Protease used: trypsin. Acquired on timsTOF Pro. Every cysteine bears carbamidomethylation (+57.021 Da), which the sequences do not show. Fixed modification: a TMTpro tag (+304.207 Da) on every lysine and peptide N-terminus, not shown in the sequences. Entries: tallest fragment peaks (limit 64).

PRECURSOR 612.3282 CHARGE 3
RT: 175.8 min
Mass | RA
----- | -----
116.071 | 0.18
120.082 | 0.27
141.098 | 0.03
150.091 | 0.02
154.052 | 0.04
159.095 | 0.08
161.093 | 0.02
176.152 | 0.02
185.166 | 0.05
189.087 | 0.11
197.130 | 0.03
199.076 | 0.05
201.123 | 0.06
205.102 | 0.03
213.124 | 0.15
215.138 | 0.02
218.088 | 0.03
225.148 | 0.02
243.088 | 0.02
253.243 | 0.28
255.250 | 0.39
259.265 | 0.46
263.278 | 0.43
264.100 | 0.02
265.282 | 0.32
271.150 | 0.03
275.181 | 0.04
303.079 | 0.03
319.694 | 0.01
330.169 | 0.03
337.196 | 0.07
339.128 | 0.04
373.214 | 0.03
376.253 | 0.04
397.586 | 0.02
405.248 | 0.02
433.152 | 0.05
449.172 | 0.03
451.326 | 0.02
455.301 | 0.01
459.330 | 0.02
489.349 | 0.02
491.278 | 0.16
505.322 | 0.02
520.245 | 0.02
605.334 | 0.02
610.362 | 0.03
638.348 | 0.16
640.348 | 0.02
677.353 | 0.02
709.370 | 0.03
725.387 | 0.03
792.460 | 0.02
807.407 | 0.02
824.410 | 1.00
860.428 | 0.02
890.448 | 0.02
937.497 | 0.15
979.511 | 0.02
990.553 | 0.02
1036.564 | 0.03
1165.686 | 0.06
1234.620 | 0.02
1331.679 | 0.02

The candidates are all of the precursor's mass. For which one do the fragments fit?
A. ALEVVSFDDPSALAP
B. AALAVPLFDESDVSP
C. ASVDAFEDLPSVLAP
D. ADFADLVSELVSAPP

Candidate D. Totals of matched b and y ions: 2 for A, 2 for B, 2 for C and 8 for D.

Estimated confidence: 0.99
Marked peaks:
- 116.071: y1
- 213.124: y2
- 376.253: b1
- 491.278: b2
- 638.348: b3
- 824.410: b5
- 937.497: b6
- 1036.564: b7
- 1234.620: b9-H2O
- 330.169: internal SEL
- 120.082: F immonium